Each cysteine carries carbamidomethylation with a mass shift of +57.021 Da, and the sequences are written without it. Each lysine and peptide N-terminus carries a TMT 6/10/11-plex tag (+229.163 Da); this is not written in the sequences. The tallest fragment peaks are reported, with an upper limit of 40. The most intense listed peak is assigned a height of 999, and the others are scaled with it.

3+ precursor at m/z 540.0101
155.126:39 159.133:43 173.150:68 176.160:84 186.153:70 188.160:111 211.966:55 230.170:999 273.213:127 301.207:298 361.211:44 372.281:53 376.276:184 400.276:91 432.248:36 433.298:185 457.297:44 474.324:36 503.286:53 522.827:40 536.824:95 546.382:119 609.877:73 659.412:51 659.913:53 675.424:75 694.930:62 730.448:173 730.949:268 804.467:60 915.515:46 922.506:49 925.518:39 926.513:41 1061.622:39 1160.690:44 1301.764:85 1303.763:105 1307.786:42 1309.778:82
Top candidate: AVGKEELGK (0.99)
Chemical formula: C64[13C]12H131N14[15N]3O20
Protein match: Hypoxia up-regulated protein 1 (Hyou1, Q9JKR6)
Species: Mus musculus
Observed mass: 1617.008 Da
Labelled peaks: 376.276 y1, 433.298 y2, 546.382 y3, 675.424 y4, 804.467 y5, 609.877 y7^2, 659.412 y8^2, 301.207 b1, 400.276 b2, 457.297 b3, 536.824 b6^2, 273.213 a1, 372.281 a2, 230.170 tag ion, 659.913 y8^2 iso1

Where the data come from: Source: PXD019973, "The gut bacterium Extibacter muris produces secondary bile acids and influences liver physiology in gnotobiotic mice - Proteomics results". Source species: Mus musculus. Conditions of this sample: material: liver. For digestion, trypsin was used. Instrument | Q Exactive HF.